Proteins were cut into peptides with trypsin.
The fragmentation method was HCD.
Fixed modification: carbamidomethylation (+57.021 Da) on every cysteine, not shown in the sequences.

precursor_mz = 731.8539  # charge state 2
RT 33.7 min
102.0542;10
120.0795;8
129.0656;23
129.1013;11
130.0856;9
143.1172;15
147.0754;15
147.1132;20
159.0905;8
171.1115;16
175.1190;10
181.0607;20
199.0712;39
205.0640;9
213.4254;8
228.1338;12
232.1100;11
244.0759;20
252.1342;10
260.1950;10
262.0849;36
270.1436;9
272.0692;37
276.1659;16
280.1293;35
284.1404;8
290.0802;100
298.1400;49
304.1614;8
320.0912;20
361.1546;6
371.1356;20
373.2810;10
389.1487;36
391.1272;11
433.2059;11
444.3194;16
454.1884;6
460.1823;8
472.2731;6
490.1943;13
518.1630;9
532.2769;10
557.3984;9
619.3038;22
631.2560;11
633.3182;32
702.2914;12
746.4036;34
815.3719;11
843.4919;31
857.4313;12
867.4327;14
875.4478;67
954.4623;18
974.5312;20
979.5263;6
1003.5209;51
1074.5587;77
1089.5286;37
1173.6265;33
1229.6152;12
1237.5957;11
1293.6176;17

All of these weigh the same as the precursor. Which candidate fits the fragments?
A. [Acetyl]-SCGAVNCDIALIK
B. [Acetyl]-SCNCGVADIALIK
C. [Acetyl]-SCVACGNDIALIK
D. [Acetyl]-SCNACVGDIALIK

The answer is C. Matched b and y ions: 8 for A, 7 for B, 12 for C and 7 for D.

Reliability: secure, 99%
Peak annotations: a1+ 102.0542 | y1-H2O+ 129.1013 | y1-NH3+ 130.0856 | y1+ 147.1132 | y2+ 260.1950 | a2+ 262.0849 | b2-H2O+ 272.0692 | b2+ 290.0802 | a3+ 361.1546 | b3-H2O+ 371.1356 | y3+ 373.2810 | b3+ 389.1487 | y4+ 444.3194 | b4+ 460.1823 | y5+ 557.3984 | y8+ 843.4919 | y9+ 1003.5209 | y10+ 1074.5587 | y11+ 1173.6265